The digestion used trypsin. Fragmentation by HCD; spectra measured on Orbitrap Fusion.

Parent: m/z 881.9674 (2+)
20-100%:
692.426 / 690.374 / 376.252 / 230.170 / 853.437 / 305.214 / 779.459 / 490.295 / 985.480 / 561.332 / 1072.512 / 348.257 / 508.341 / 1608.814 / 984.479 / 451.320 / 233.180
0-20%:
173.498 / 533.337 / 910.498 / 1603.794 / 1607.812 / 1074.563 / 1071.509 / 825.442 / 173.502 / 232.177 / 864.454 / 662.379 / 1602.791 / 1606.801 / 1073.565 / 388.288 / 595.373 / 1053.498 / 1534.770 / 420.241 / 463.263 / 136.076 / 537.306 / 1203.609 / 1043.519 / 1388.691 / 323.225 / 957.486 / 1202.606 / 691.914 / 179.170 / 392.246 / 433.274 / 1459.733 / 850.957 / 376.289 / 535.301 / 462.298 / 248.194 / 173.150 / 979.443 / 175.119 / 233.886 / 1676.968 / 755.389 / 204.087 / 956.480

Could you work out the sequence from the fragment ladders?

With a charge of 2+, the precursor at m/z 881.9674 amounts to 1761.920 Da as a neutral molecule.

y ladder, starting at 19.018 for water plus a proton, read from the C-terminus:
y1 451.320: +432.302 = K(+304.21)
y2 508.341: +57.021 = G
y3 595.373: +87.032 = S
y4 692.426: +97.053 = P
y5 779.459: +87.033 = S
y6 910.498: +131.039 = M
y7 1073.565: +163.067 = Y
y8 1202.606: +129.041 = E
MH+ minus the last y ion: 560.32 = maybe Q + Q, after taking off the terminal +304.21

b series, read from the N-terminus, beginning at a proton (1.007):
b1 376.252: +375.245 = A with the terminal +304.21
b2 490.295: +114.043 = N
b3 561.332: +71.037 = A
b4 690.374: +129.042 = E
b5 853.437: +163.063 = Y
b6 984.479: +131.042 = M
b7 1071.509: +87.030 = S

matched_peptide = [+304.2071]-ANAEYMSPSGK[+304.2071]; calculated_mass = 1761.922 Da.

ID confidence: 99%
Ion assignments:
136.076 → imm(Y)
305.214 → whole tag
348.257 → a1
376.252 → b1
451.320 → y1
462.298 → a2
490.295 → b2
508.341 → y2
533.337 → a3
561.332 → b3
595.373 → y3
662.379 → a4
690.374 → b4
692.426 → y4
779.459 → y5
825.442 → a5
853.437 → b5
910.498 → y6
956.480 → a6
984.479 → b6
985.480 → b6 isotope
1043.519 → a7
1053.498 → b7-H2O
1071.509 → b7
1073.565 → y7
1202.606 → y8
1203.609 → y8 isotope